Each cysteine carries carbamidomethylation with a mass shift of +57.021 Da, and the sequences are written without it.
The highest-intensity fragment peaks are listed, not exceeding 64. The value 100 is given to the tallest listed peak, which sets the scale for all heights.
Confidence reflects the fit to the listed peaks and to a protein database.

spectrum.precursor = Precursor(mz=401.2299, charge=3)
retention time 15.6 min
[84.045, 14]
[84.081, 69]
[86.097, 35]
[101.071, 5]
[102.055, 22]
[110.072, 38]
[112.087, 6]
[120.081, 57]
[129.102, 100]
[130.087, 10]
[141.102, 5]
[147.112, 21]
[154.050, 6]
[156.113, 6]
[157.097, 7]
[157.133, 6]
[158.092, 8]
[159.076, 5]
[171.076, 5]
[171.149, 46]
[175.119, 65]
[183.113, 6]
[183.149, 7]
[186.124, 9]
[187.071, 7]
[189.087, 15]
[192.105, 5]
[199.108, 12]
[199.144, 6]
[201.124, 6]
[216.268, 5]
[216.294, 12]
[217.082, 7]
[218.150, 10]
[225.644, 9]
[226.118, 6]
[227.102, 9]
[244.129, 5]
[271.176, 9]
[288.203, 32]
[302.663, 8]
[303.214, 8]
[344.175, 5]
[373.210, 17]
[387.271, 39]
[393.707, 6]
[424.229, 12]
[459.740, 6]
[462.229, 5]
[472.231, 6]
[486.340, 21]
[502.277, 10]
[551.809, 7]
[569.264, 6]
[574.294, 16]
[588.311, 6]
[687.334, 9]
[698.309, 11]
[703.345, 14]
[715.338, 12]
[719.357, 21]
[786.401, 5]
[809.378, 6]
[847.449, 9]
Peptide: KRDEGEVVLR isolated at M+1
Confidence in the match: 0.60
Lower-ranked matches: VVGVKSEGEVAK [0.25]
Observed mass: 1200.668 Da (M+1 peak)
Ions assigned (best match):
[84.045, 14] [imm. E-H2O]
[84.081, 69] [imm. K-NH3]
[86.097, 35] [imm. L/I]
[101.071, 5] [unassigned]
[102.055, 22] [imm. E]
[110.072, 38] [unassigned]
[112.087, 6] [imm. R-NH3]
[120.081, 57] [unassigned]
[129.102, 100] [unassigned]
[130.087, 10] [unassigned]
[141.102, 5] [unassigned]
[147.112, 21] [unassigned]
[154.050, 6] [unassigned]
[156.113, 6] [unassigned]
[157.097, 7] [unassigned]
[157.133, 6] [unassigned]
[158.092, 8] [y_1-NH3]
[159.076, 5] [unassigned]
[171.076, 5] [unassigned]
[171.149, 46] [unassigned]
[175.119, 65] [y_1]
[183.113, 6] [unassigned]
[183.149, 7] [unassigned]
[186.124, 9] [unassigned]
[187.071, 7] [unassigned]
[189.087, 15] [unassigned]
[192.105, 5] [b_3-NH3 2+]
[199.108, 12] [unassigned]
[199.144, 6] [unassigned]
[201.124, 6] [unassigned]
[216.268, 5] [unassigned]
[216.294, 12] [unassigned]
[217.082, 7] [unassigned]
[218.150, 10] [unassigned]
[225.644, 9] [unassigned]
[226.118, 6] [unassigned]
[227.102, 9] [unassigned]
[244.129, 5] [unassigned]
[271.176, 9] [y_2-NH3]
[288.203, 32] [y_2]
[302.663, 8] [unassigned]
[303.214, 8] [unassigned]
[344.175, 5] [unassigned]
[373.210, 17] [unassigned]
[387.271, 39] [y_3]
[393.707, 6] [unassigned]
[424.229, 12] [unassigned]
[459.740, 6] [unassigned]
[462.229, 5] [unassigned]
[472.231, 6] [unassigned]
[486.340, 21] [y_4]
[502.277, 10] [unassigned]
[551.809, 7] [unassigned]
[569.264, 6] [b_5-NH3]
[574.294, 16] [unassigned]
[588.311, 6] [unassigned]
[687.334, 9] [unassigned]
[698.309, 11] [b_6-NH3]
[703.345, 14] [unassigned]
[715.338, 12] [b_6]
[719.357, 21] [unassigned]
[786.401, 5] [unassigned]
[809.378, 6] [unassigned]
[847.449, 9] [unassigned]

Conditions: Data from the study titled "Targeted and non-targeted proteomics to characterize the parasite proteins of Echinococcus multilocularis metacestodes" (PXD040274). The origin of the sample is Echinococcus multilocularis. Experimental condition: material: metacestode vesicle tissue; method: nanoLC C18, Q Exactive, data-dependent label-free. For digestion, trypsin was used. These are HCD spectra.